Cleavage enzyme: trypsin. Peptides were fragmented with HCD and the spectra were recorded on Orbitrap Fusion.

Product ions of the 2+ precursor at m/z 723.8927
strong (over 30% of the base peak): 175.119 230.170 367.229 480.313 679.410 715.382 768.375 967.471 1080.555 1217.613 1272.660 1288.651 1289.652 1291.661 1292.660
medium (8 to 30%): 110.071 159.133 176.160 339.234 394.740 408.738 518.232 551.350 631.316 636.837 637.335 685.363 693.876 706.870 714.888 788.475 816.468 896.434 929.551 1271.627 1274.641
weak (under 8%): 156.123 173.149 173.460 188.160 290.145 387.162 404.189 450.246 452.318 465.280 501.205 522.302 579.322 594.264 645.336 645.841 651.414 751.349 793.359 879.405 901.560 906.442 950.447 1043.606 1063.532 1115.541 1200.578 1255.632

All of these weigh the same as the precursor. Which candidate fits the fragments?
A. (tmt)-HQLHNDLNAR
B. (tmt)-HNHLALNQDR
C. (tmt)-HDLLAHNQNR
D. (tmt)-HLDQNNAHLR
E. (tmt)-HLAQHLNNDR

E.

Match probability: 99%
Marked peaks: 1080.555 -> y9; 367.229 -> b1; 967.471 -> y8; 230.170 -> cleaved tag; 175.119 -> y1; 715.382 -> p-NH3^2; 1272.660 -> b9; 480.313 -> b2; 679.410 -> b4; 768.375 -> y6; 551.350 -> b3; 339.234 -> a1; 816.468 -> b5; 896.434 -> y7; 714.888 -> p-H2O^2; 631.316 -> y5; 929.551 -> b6; 518.232 -> y4; 637.335 -> b9^2 iso1; 636.837 -> b9^2; 408.738 -> b5^2; 110.071 -> immonium H; 788.475 -> a5; 522.302 -> b7^2; 452.318 -> a2; 501.205 -> y4-NH3; 751.349 -> y6-NH3; 465.280 -> b6^2; 1063.532 -> y9-NH3; 1255.632 -> b9-NH3; 651.414 -> a4; 579.322 -> b8^2; 879.405 -> y7-NH3; 950.447 -> y8-NH3; 290.145 -> y2; 387.162 -> y3-NH3; 404.189 -> y3; 901.560 -> a6; 450.246 -> internal-LAQH